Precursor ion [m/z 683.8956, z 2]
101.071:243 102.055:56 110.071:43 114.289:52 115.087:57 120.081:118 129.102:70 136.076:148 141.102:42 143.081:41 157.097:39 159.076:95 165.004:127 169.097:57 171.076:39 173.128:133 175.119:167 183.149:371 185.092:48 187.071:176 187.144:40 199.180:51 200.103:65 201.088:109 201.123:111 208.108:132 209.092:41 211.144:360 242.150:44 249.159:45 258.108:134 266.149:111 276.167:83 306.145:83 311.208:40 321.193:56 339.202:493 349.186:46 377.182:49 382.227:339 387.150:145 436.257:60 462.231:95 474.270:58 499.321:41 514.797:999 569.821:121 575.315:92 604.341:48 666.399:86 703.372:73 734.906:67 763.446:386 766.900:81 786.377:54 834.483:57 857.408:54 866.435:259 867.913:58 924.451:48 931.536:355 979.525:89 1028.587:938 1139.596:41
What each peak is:
101.071  Imm-Q
141.102  int(PA-CO)
157.097  int(SP-CO)
169.097  int(PA)
173.128  int(IS-CO)
175.119  y1
183.149  a2
185.092  int(SP)
201.123  int(IS)
211.144  b2
242.150  int(IQ)
266.149  int(PPA)
311.208  a3
321.193  b3-H2O
339.202  b3
382.227  y7++
436.257  b4
514.797  y10++
569.821  y11-H2O++
604.341  b6
666.399  y6
763.446  y7
834.483  y8
931.536  y9
1028.587  y10
Best candidate: PIQPPAPPPISPR, probability 99%
Formula: C64H103N17O16; Monoisotopic mass: 1365.7769 Da; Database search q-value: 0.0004

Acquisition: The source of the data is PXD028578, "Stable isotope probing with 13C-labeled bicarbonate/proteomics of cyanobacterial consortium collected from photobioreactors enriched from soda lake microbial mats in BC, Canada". The sample was prepared from Phormidium sp. OSCR. Sample details: material: cell pellet; treatment: 13C-bicarbonate (2% 13C); setting: stirred photobioreactor, 16:8 h light:dark. Enzyme: trypsin. Precursors were fragmented using HCD; instrument: Q Exactive.